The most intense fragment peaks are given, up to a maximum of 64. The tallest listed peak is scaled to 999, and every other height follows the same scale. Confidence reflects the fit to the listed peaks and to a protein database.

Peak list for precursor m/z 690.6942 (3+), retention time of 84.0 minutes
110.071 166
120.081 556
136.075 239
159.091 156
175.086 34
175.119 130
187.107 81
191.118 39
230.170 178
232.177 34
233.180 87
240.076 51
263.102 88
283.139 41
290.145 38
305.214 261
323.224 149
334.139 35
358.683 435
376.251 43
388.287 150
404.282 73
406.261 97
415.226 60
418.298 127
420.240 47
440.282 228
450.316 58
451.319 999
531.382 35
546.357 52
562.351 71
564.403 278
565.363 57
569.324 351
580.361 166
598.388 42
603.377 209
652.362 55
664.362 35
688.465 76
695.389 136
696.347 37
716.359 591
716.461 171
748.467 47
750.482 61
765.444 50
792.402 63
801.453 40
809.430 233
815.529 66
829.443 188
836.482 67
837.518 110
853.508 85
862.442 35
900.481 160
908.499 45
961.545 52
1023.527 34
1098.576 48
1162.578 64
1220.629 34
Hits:
  [TMTpro]-TYM[Oxidation]LAFDVNDEK[TMTpro] [99%]
Modifications: a TMTpro tag on the N-terminus, oxidation on M3 and a TMTpro tag on K12
Calculated mass: 2069.0636 Da
Mass error: -1.4 ppm
Intensity explained: 54%
Cleavages seen: 11 of 11
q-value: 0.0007
Protein: Alpha-1-acid glycoprotein 1 (ORM1, P02763)
Protein positions: 127-138
Protein's organism: Homo sapiens
Annotation:
immonium F	120.081
immonium Y	136.075
internal FD	263.102
intact tag	305.214
internal AFD	334.139
b1	406.261
y1	451.319
y2-H2O	562.351
b2	569.324
y2	580.361
b3-CH4SO	652.362
y3	695.389
b3	716.359
b4-CH4SO	765.444
y4-NH3	792.402
a4	801.453
y4	809.430
b4	829.443
b5-CH4SO	836.482
b5	900.481
y5	908.499
y6	1023.527
b7-CH4SO	1098.576
b7	1162.578

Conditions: Organism(s): Homo sapiens. Digestion enzyme: trypsin. Instrument = Orbitrap Exploris 480; fragmentation = HCD.